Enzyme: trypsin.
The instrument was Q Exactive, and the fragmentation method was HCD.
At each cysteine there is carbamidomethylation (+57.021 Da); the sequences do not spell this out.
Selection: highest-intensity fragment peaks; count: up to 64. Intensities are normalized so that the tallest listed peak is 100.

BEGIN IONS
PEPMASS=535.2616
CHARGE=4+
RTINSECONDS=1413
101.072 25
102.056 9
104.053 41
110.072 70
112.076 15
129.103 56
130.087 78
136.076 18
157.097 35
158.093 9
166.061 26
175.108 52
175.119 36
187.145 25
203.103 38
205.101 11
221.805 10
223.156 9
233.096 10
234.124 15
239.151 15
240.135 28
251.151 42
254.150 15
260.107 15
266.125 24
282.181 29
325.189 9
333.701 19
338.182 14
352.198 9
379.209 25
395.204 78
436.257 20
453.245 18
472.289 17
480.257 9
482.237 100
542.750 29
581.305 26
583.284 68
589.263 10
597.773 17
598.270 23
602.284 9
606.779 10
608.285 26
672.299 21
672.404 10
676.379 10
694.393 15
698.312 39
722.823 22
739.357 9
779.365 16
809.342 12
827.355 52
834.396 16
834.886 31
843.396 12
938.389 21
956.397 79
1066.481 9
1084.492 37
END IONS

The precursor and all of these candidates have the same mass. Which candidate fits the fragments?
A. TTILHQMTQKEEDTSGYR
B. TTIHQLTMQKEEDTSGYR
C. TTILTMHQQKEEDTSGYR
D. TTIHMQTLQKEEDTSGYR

Option B.

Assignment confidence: 99%
What each peak is: 175.119 -> y_1, 338.182 -> y_2, 395.204 -> y_3, 482.237 -> y_4, 583.284 -> y_5, 698.312 -> y_6, 827.355 -> y_7, 956.397 -> y_8, 1084.492 -> y_9, 542.750 -> y_9(2+), 606.779 -> y_10(2+), 672.299 -> y_11(2+), 722.823 -> y_12(2+), 779.365 -> y_13(2+), 843.396 -> y_14(2+), 608.285 -> y_15(3+), 203.103 -> b_2, 453.245 -> b_4, 581.305 -> b_5, 694.393 -> b_6, 158.093 -> y_1-NH3, 809.342 -> y_7-H2O, 938.389 -> y_8-H2O, 1066.481 -> y_9-H2O, 597.773 -> y_10-H2O(2+), 598.270 -> y_10-NH3(2+), 834.396 -> y_14-H2O(2+), 834.886 -> y_14-NH3(2+), 676.379 -> b_6-H2O, 175.108 -> a_2, 205.101 -> internal TM-CO, 223.156 -> internal IH-CO, 233.096 -> internal TM, 251.151 -> internal IH, 260.107 -> internal MQ, 266.125 -> internal HQ, 352.198 -> internal TIH, 379.209 -> internal IHQ, 480.257 -> internal TIHQ, 101.072 -> immonium Q, 102.056 -> immonium E, 104.053 -> immonium M, 110.072 -> immonium H, 136.076 -> immonium Y